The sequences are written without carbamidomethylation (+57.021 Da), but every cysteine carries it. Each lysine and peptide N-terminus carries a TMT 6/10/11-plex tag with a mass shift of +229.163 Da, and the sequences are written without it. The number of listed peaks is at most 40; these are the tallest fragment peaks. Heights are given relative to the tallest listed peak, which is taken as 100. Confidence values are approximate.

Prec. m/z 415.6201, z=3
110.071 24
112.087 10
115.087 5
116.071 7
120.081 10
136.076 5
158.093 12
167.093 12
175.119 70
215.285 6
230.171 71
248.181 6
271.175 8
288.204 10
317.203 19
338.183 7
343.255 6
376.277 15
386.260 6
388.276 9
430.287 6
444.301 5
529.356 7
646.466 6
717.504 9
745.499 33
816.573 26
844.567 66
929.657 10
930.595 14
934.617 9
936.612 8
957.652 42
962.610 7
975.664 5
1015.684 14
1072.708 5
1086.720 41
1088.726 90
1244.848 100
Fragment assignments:
mz,ion
175.12,y1 +R
288.20,y2 +L
317.20,b1 +S
745.50,b3 +KA
844.57,b4 +V
957.65,b5 +L
158.09,y1-NH3
271.18,y2-NH3
646.47,a2
717.50,a3
816.57,a4
929.66,a5
1244.85,prec
112.09,imm(R-NH3)
230.17,cleaved tag
Peptide call: SKAVLLR (0.98)
Mods: only the fixed ones
Chemical formula: C51[13C]8H107N13[15N]2O13
Intensity explained: 60%
Backbone bonds with an ion: 5 of 6
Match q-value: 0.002
From protein: Myotubularin-related protein 5 (SBF1, O95248)
Residues: 1203-1209
Organism: Homo sapiens
Residues the ladder does not order: K2-A3

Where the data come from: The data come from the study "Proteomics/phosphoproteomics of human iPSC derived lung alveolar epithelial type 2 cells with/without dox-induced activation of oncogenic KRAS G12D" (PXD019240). Sample origin: Homo sapiens. Protease for the digest: trypsin. MS used: Q Exactive HF-X. Fragment m/z values are singly charged equivalents where a charge could be assigned, and as recorded otherwise.